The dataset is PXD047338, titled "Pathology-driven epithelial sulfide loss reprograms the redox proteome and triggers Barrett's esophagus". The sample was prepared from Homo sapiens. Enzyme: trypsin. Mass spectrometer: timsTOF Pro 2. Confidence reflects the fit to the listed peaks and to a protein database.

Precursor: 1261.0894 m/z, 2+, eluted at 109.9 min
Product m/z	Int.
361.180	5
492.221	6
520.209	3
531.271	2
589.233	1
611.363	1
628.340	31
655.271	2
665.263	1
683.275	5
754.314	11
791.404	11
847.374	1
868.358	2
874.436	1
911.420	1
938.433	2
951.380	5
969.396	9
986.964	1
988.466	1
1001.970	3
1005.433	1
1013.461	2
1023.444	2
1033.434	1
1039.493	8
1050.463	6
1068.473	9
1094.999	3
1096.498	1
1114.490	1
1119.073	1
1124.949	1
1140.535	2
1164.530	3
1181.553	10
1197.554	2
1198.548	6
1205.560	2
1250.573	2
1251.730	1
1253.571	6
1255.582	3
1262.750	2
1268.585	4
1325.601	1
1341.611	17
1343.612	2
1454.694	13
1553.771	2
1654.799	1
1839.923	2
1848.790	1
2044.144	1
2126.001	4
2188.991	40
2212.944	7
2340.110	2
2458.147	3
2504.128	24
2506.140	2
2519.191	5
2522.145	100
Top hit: no reliable match
Observed mass: 2520.164 Da